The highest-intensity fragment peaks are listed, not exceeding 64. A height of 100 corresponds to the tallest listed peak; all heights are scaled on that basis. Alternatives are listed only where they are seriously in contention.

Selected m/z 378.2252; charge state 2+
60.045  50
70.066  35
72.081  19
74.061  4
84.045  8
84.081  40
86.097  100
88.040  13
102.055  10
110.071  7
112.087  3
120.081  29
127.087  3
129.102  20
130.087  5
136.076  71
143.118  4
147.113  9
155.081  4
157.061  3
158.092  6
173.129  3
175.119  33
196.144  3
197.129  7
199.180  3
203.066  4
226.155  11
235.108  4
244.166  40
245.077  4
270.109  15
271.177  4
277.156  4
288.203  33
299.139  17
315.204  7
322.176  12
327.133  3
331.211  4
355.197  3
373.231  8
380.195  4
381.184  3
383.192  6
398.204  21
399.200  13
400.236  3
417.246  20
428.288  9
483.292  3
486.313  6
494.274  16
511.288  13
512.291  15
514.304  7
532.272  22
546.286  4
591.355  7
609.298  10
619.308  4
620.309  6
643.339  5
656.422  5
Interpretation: KPSQAPK (prob. 0.75)
Measured neutral mass: 754.436 Da
Explained peaks:
60.045: S immonium
70.066: P immonium
84.045: Q-NH3 immonium
84.081: K-NH3 immonium
129.102: y1-H2O
130.087: y1-NH3
147.113: y1
226.155: b2
244.166: y2
315.204: y3
494.274: b5-H2O

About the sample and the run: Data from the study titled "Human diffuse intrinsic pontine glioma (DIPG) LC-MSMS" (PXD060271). The sample originates from Homo sapiens. The peptides result from digestion with trypsin. MS instrument: Q Exactive HF | fragmentation: HCD.